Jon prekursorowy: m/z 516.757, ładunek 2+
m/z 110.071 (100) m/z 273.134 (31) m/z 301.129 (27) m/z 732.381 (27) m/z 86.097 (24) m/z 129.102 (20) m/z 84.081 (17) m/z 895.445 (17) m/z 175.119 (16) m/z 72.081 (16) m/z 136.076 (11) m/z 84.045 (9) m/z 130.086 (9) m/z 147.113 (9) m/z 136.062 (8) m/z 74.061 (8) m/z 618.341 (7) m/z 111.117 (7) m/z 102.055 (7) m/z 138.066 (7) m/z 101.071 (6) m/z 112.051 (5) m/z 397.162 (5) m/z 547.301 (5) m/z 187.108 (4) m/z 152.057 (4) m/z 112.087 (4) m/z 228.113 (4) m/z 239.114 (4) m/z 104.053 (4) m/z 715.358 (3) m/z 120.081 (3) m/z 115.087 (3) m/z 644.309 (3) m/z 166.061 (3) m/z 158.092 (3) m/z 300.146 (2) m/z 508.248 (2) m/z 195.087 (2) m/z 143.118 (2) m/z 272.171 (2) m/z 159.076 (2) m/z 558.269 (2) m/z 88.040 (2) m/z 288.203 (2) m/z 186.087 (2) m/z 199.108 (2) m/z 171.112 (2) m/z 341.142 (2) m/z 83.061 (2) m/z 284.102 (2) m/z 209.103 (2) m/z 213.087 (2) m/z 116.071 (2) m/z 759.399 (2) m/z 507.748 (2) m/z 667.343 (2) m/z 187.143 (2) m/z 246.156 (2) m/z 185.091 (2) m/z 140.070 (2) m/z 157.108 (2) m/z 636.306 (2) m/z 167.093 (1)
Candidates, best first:
1. HYNAGLMAR (very high)
Elemental formula: C44H69N15O12S | Bond coverage: 6 of 8 | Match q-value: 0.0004 | Protein's organism: Caulobacter vibrioides | Stretches of unproven order: G5-M7
Annotation: 110.07 = H immonium | 273.13 = a2 | 301.13 = b2 | 732.38 = y7 | 86.10 = L/I immonium | 895.45 = y8 | 175.12 = y1 | 136.08 = Y immonium | 618.34 = y6 | 397.16 = b3-H2O | 547.30 = y5 | 112.09 = R-NH3 immonium | 104.05 = M immonium | 715.36 = y7-NH3 | 158.09 = y1-NH3 | 143.12 = int(GL-CO) | 186.09 = int(NA) | 171.11 = int(GL) | 507.75 = parent-H2O++ | 246.16 = y2 | 157.11 = y1-H2O

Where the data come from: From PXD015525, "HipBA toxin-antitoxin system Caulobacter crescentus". The sample under study is from Caulobacter vibrioides NA1000. Recorded for this sample: strain: NA1000; material: cells; genotype: wild type; time: exponential phase; medium: PYE; extract: SCX fraction, IMAC phosphopeptide enrichment. Proteins were cut into peptides with trypsin. The measurements used Q Exactive as the mass spectrometer and HCD for fragmentation.